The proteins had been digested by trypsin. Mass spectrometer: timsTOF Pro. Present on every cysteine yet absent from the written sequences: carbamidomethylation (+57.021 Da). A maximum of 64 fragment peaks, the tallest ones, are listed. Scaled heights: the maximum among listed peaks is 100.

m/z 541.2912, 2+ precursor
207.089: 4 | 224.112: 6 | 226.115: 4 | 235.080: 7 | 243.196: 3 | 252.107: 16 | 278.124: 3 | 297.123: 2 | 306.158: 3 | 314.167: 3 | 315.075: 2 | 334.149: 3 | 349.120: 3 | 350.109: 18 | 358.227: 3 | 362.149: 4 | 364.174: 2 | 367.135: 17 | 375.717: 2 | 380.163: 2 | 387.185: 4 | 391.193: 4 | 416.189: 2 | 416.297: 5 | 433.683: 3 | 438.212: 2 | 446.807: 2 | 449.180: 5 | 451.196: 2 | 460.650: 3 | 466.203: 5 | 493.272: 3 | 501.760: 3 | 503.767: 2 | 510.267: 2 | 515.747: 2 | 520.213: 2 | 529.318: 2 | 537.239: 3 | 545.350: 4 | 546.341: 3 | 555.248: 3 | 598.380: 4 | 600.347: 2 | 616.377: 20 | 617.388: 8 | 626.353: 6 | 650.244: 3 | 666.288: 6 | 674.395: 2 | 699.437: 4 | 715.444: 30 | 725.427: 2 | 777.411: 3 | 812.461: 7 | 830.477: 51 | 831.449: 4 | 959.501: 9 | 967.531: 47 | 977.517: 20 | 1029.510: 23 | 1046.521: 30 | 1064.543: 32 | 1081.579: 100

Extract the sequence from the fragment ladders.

For the precursor at m/z 541.2912 in charge state 2+, the neutral mass is 1080.568 Da.

y ions: C-terminus first, starting mass water plus a proton (19.018):
y(n) 416.297: +397.279 = a gap, not read here
y(n) 616.377: +200.080 = tentatively A + E, order unknown
y(n) 715.444: +99.067 = V
y(n) 830.477: +115.033 = D
y(n) 967.531: +137.054 = H
From: last y ion; to: whole peptide (MH+); difference: 114.04 = N

b fragments, read from the N-terminus, starting with one proton (1.007):
b2 252.107: +251.100 = tentatively H + N, order unknown
b3 367.135: +115.028 = D
b4 466.203: +99.068 = V
b5 537.239: +71.036 = A
b6 666.288: +129.049 = E
Between the last b ion and the whole peptide (MH+ - H2O): 397.28 = a gap, not read here

So far the sequence reads NHDVAE[397.279 Da], with masses in place of the unread parts.

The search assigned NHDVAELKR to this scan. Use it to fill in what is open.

397.279 = LKR (calculated 397.280)
Calculated mass 1080.568 Da; observed 1080.568 Da.

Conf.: 99%
Peak annotations: 416.297 = y3, 616.377 = y5, 715.444 = y6, 358.227 = y6 2+, 830.477 = y7, 967.531 = y8, 252.107 = b2, 367.135 = b3, 466.203 = b4, 537.239 = b5, 666.288 = b6, 812.461 = y7-H2O, 235.080 = b2-NH3, 350.109 = b3-NH3, 449.180 = b4-NH3, 520.213 = b5-NH3, 224.112 = a2, 1081.579 = parent